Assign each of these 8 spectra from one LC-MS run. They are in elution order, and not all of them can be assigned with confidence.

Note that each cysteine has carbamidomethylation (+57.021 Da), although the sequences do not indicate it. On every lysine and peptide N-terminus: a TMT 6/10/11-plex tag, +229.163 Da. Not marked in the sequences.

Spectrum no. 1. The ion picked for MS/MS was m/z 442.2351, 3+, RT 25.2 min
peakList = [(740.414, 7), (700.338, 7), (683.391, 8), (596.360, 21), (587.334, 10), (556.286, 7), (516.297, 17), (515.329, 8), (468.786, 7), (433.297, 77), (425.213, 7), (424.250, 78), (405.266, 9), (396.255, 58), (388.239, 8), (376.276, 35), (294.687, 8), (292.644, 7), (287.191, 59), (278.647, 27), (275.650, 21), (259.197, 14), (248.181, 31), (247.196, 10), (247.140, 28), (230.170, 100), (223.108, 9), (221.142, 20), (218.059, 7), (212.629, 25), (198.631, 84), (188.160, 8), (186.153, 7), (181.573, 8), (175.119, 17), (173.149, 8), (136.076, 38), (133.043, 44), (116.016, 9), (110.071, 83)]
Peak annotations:
H immonium	110.071
C(cam) immonium	133.043
Y immonium	136.076
b2++	212.629
int(CG)	218.059
whole tag	230.170
a1	259.197
b1	287.191
b3++	292.644
y1	376.276
a2	396.255
b2	424.250
y2	433.297
a3	556.286
y3	596.360
y4	683.391
y5	740.414
Best match: GHCGSYGK via the M+1 peak, high, 99%
Modifications: only the fixed ones | Monoisotopic mass: 1322.6807 Da | Share of listed intensity explained: 64% | Residues the ladder does not order: none

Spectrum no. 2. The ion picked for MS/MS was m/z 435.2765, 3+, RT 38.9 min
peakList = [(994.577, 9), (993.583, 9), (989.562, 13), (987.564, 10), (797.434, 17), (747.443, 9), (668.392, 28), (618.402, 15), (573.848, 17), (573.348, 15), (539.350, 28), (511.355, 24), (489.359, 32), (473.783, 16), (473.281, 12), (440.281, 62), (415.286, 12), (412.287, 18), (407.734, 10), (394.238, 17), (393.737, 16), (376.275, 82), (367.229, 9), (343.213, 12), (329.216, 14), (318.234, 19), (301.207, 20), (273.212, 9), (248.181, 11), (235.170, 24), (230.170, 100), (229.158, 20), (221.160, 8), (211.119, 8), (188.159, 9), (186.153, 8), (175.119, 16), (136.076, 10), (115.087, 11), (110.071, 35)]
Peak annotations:
b2++	229.158
whole tag	230.170
a1	273.212
b1	301.207
b4++	343.213
y1	376.275
b5++	407.734
b2-NH3	440.281
y2	489.359
b3-NH3	539.350
y3	618.402
b4-NH3	668.392
y4	747.443
b5-NH3	797.434
Best match: ARVEELK via the M+1 peak, high, 99%
Modifications: only the fixed ones | Monoisotopic mass: 1301.8073 Da | Share of listed intensity explained: 55% | Residues the ladder does not order: none

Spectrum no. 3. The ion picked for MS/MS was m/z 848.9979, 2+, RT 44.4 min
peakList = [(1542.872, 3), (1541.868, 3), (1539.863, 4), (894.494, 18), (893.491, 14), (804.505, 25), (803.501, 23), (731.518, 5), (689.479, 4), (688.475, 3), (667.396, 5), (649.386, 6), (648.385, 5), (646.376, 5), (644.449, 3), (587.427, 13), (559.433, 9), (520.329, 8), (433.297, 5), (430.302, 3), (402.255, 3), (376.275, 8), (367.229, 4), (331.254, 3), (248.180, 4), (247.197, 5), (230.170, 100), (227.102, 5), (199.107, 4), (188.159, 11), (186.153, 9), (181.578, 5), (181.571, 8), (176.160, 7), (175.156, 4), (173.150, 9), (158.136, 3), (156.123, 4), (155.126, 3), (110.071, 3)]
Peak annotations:
whole tag	230.170
y1	376.275
y2	433.297
y3	520.329
a1	559.433
b1	587.427
y4-H2O	649.386
y4	667.396
b2	688.475
b2 isotope	689.479
b3	803.501
b3 isotope	804.505
y6	893.491
y6 isotope	894.494
Best match: KTDPEFSGK via the M+1 peak, high, 99%
Modifications: only the fixed ones | Monoisotopic mass: 1694.9812 Da | Share of listed intensity explained: 66% | Residues the ladder does not order: P4-E5

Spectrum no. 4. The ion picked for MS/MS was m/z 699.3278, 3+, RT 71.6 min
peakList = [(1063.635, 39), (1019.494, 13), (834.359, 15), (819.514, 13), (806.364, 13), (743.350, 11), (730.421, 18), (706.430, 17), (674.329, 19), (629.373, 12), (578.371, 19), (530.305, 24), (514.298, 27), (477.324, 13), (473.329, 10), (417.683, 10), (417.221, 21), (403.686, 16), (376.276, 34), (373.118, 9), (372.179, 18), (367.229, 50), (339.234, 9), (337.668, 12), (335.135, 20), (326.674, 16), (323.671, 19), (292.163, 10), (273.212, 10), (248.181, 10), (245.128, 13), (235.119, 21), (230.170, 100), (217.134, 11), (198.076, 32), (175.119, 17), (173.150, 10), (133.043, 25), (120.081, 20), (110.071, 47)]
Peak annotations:
H immonium	110.071
F immonium	120.081
C(cam) immonium	133.043
y1	175.119
whole tag	230.170
b3++	337.668
a1	339.234
b1	367.229
y4	417.221
b4++	417.683
b2	514.298
y5	530.305
y6	629.373
b3	674.329
y7	730.421
a4	806.364
b4	834.359
y9	1019.494
Best match: HFCCLECETVLGGQR via the M+1 peak, high, 99%
Modifications: only the fixed ones | Monoisotopic mass: 2093.9648 Da | Share of listed intensity explained: 55% | Residues the ladder does not order: L5-E6, C7-E8, G12-Q14

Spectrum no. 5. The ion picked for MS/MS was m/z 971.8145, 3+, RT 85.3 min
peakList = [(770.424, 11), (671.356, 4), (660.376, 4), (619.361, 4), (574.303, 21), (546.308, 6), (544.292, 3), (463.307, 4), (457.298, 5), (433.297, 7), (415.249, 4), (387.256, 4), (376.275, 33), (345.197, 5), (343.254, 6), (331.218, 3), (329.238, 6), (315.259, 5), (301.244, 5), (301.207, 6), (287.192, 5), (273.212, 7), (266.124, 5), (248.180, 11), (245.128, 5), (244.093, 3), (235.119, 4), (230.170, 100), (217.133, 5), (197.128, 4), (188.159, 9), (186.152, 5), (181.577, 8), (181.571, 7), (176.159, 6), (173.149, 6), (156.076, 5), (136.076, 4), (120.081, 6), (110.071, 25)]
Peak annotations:
F immonium	120.081
whole tag	230.170
b1	287.192
y1	376.275
a2	387.256
b2	415.249
b3	544.292
y4	619.361
Best match: GQENTGETRVDSCPFICLGGEK via the M+1 peak, low, 60%

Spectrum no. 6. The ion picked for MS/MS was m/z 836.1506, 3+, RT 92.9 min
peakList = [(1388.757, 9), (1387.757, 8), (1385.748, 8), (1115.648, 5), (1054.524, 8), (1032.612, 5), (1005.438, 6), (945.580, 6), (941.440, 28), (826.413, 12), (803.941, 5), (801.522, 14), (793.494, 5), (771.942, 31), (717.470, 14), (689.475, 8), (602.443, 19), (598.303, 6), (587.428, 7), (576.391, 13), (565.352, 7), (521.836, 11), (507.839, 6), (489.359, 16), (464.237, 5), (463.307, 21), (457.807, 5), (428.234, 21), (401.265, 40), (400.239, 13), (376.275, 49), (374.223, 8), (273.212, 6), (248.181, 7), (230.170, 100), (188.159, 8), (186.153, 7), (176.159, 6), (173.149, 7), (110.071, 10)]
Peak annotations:
whole tag	230.170
y1	376.275
b3++	401.265
b4++	457.807
y2	463.307
b5++	521.836
b6++	565.352
y3	576.391
b1	587.428
y4	689.475
b3	801.522
y7	1032.612
Best match: KVDIQSSAGEEDVLLSK via the M+1 peak, high, 99%
Modifications: only the fixed ones | Monoisotopic mass: 2504.4306 Da | Share of listed intensity explained: 49% | Residues the ladder does not order: V2-D3, S7-E10, E11-V13

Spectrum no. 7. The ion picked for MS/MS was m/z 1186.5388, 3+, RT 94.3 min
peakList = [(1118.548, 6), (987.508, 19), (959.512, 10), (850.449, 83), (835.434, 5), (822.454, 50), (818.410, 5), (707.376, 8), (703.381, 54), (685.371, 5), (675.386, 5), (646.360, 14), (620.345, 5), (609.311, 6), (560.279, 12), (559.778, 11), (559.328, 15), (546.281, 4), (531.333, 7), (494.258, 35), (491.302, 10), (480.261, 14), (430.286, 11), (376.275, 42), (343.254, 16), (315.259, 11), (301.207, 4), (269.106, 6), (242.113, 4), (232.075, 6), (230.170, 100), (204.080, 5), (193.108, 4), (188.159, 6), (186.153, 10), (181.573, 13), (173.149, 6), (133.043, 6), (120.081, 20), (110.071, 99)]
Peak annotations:
H immonium	110.071
F immonium	120.081
C(cam) immonium	133.043
int(AC-CO)	204.080
whole tag	230.170
int(AC)	232.075
int(HM)	269.106
a1	315.259
b1	343.254
y1	376.275
b2	430.286
y2	491.302
b7++	494.258
a3	531.333
b3	559.328
b8++	559.778
b8++ isotope	560.279
b9++	609.311
y3	620.345
b4	646.360
a5	675.386
b5-H2O	685.371
b5	703.381
y4	707.376
y5-NH3	818.410
a6	822.454
y5	835.434
b6	850.449
a7	959.512
b7	987.508
b8	1118.548
Best match: LSESGFHMVACSSTGTCAFASSTDQSEDK via the M+2 peak, high, 99%
Modifications: only the fixed ones | Monoisotopic mass: 3554.6005 Da | Share of listed intensity explained: 91% | Residues the ladder does not order: A10-D24

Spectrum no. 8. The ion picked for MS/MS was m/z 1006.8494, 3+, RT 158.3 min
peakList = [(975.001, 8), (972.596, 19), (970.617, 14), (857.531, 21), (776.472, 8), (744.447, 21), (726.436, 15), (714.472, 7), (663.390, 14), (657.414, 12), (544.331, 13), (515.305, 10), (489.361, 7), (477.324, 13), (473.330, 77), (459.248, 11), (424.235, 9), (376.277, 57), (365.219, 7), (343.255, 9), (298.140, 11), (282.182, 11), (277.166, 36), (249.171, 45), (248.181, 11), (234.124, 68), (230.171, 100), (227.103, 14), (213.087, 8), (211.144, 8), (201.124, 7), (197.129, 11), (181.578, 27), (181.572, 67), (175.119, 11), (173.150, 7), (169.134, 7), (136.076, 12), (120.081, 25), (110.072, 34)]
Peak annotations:
whole tag	230.171
y1	376.277
y2	473.330
b4	544.331
b5	657.414
b6-H2O	726.436
b6	744.447
b7	857.531
b8	970.617
Best match: TGGVLSLIQCTLIEEPDGSDDDPK via the M+1 peak, fairly high, 90%
Modifications: only the fixed ones | Monoisotopic mass: 3016.5316 Da | Share of listed intensity explained: 38% | Residues the ladder does not order: T1-V4, Q9-D22

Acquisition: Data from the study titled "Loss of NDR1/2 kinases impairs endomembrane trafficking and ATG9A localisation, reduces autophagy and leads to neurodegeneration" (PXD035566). The sample under study is from Mus musculus. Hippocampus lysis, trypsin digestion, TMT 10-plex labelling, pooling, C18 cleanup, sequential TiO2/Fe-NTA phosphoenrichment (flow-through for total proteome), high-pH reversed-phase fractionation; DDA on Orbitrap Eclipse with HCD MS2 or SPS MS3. Proteins were proteolysed with trypsin. The spectra come from Orbitrap Eclipse, and fragmentation was by HCD.